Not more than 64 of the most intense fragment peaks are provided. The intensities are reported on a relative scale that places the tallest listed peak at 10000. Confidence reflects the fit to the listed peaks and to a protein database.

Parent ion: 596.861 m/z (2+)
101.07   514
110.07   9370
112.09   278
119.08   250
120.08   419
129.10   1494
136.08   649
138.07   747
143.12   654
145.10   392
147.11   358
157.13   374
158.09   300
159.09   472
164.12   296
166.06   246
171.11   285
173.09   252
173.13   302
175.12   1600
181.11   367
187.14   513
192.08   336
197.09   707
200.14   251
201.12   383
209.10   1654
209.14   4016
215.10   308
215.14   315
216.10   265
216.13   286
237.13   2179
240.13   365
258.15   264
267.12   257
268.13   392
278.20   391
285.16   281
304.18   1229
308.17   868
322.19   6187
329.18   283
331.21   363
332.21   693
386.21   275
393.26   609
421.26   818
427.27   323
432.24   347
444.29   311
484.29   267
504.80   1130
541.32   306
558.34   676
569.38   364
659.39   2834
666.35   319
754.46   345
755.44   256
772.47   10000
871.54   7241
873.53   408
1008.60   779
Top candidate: LAHVLTNLGVR (99%)
Modified residues: none | Elemental formula: C53H93N17O14 | Calculated monoisotopic mass: 1191.7088 Da | Explained intensity: 81% | Observed mass: 1191.707 Da | Residues the ladder does not order: L1-A2, G9-V10
Explained peaks:
m/z 772.47: y7
m/z 110.07: imm. H
m/z 871.54: y8
m/z 322.19: b3
m/z 209.14: internal HV-CO
m/z 659.39: y6
m/z 237.13: internal HV
m/z 209.10: internal AH
m/z 175.12: y1
m/z 304.18: b3-H2O
m/z 504.80: y9++
m/z 308.17: internal AHV
m/z 421.26: b4
m/z 1008.60: y9
m/z 558.34: y5
m/z 143.12: internal LG-CO
m/z 393.26: a4
m/z 187.14: internal LT-CO
m/z 157.13: a2
m/z 181.11: internal AH-CO
m/z 331.21: y3
m/z 754.46: y7-H2O
m/z 427.27: y4-NH3
m/z 215.14: internal LT
m/z 444.29: y4
m/z 158.09: y1-NH3
m/z 171.11: internal LG
m/z 329.18: internal LTN
m/z 285.16: internal NLG
m/z 112.09: imm. R-NH3
m/z 216.10: internal TN
m/z 755.44: y7-NH3

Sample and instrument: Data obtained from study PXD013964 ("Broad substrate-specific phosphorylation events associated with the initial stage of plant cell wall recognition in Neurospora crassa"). Material from Neurospora crassa was analysed. Sample conditions: strain: FGSC 2489; genotype: wild type; medium: Vogel's salts, pre-grown on 2% sucrose; treatment: D-galacturonic acid + L-rhamnose; dose: 1 mM each; time: 2 minute. Digestion enzyme: trypsin. Acquired on Q Exactive.